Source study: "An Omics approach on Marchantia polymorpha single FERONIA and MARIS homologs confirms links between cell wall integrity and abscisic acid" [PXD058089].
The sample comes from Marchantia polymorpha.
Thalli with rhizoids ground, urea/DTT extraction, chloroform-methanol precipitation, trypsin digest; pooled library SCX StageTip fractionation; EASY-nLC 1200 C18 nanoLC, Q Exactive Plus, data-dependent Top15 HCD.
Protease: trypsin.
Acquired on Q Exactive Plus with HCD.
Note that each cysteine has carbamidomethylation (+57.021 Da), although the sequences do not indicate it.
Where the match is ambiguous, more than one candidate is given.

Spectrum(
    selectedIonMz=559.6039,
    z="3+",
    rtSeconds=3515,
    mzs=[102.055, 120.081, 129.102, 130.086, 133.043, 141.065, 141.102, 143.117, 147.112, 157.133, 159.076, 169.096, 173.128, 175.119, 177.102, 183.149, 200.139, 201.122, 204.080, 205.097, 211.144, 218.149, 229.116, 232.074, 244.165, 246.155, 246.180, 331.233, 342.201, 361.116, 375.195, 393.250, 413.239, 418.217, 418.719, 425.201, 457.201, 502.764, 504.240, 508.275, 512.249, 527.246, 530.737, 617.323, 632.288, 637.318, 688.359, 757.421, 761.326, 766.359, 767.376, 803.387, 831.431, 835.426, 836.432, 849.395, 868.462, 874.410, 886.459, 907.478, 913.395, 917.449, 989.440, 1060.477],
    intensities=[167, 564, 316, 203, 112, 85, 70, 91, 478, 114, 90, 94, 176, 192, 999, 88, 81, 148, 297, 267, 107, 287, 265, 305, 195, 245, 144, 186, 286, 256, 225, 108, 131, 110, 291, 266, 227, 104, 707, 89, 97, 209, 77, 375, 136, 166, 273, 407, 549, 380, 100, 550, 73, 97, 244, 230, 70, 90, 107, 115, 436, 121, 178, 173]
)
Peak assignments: 175.12 (y1 +R); 246.16 (y2 +A); 375.20 (y3 +E); 504.24 (y4 +E); 617.32 (y5 +L); 688.36 (y6 +A); 803.39 (y7 +D); 200.14 (b2 +KA); 632.29 (b6); 761.33 (b7 +E); 874.41 (b8 +I); 989.44 (b9 +D); 1060.48 (b10 +A); 530.74 (b10++); 413.24 (IDAL internal); 102.06 (immonium E)
Best hit: KATSEDEIDALEEAR - secure
Mods: none | Molecular formula: C68H113N19O30 | Intensity explained: 29% | Bond coverage: 10 of 14 | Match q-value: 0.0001 | Measured neutral mass: 1675.790 Da | Order taken from the database: K1-A2, T3-D6
Apparently also in the isolation window: GFM(+15.99)EEDFVK (2+), giving 147.11 (y1); 205.10 (b2); 246.18 (y2); 393.25 (y3); 508.28 (y4); 637.32 (y5); 766.36 (y6); 913.40 (y7)